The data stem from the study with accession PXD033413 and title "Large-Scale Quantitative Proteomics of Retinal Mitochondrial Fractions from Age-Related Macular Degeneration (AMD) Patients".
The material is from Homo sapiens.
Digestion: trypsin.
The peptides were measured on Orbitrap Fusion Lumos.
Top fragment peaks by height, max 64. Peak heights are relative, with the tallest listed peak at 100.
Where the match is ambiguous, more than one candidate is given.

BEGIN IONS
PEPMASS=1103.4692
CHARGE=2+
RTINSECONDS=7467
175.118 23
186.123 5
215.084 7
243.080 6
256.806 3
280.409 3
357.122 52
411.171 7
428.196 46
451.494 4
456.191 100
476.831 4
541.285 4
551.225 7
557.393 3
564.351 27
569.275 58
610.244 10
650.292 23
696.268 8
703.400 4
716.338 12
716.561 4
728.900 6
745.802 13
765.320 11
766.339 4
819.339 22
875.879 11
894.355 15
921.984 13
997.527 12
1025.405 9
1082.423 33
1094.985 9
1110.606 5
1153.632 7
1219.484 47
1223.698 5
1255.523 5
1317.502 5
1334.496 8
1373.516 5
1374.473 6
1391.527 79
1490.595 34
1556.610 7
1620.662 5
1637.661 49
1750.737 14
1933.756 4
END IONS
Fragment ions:
- 175.118: y1 +R
- 551.225: y4 +TC[Carbamidomethyl]D
- 650.292: y5 +V
- 765.320: y6 +D
- 894.355: y7 +E
- 1025.405: y8 +M
- 1082.423: y9 +G
- 1219.484: y10 +H
- 610.244: y10^2+
- 1334.496: y11 +D
- 1391.527: y12 +G
- 696.268: y12^2+
- 1490.595: y13 +V
- 745.802: y13^2+
- 1637.661: y14 +F
- 819.339: y14^2+
- 1750.737: y15 +I
- 875.879: y15^2+
- 243.080: b2 +C[Pyro-carbamidomethyl]V
- 357.122: b3 +N
- 456.191: b4 +V
- 569.275: b5 +I
- 716.338: b6 +F
- 1373.516: y12-H2O
- 215.084: a2
- 428.196: a4
Peptide matches: {"C[Pyro-carbamidomethyl]VNVIFVGDHGMEDVTC[Carbamidomethyl]DR": 0.75, "anything else": 0.25}
Neutral mass: 2204.924 Da